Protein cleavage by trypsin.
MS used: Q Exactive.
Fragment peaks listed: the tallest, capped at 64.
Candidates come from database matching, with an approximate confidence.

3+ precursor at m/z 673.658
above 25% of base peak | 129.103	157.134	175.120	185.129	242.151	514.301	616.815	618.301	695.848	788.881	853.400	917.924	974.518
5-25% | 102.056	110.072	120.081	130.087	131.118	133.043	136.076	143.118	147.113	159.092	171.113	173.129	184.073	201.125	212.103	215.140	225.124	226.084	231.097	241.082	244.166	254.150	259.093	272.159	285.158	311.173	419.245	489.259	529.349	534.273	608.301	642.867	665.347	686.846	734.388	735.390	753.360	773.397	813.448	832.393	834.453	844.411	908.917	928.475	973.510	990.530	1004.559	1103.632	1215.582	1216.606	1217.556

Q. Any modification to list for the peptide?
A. No reportable modification.

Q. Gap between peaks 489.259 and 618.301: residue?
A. The gap equals 129.042 and corresponds to glutamate (E), which has a residue mass of 129.043.

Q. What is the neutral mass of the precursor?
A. A neutral mass of 2017.952 Da follows from (m/z − 1.00728) × 3.

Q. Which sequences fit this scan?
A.
1. ALEEADGTPFRVDEWQR, 99%

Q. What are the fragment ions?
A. 157.134 (a_2), 695.848 (y_11(2+)), 185.129 (b_2), 175.120 (y_1), 917.924 (y_15(2+)), 618.301 (y_4), 788.881 (y_13(2+)), 616.815 (y_9(2+)), 853.400 (y_14(2+)), 120.081 (Imm-F), 753.360 (y_12(2+)), 489.259 (y_3), 102.056 (Imm-E), 241.082 (internal EE-H2O), 908.917 (y_15-H2O(2+)), 159.092 (Imm-W), 1215.582 (y_9-NH3), 686.846 (y_11-H2O(2+)), 259.093 (internal EE), 608.301 (y_9-NH3(2+)), 832.393 (y_6), 231.097 (internal EE-CO)

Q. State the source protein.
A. coproporphyrinogen oxidase (NCU01546, F5H9D4), residues 117 to 133.

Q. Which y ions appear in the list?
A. y1, y3, y4, y6, y9, y11, y12, y13, y14 and y15.

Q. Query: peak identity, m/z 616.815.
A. The peak at m/z 616.815 is y_9(2+): the last 9 residues (PFRVDEWQR), charge 2+.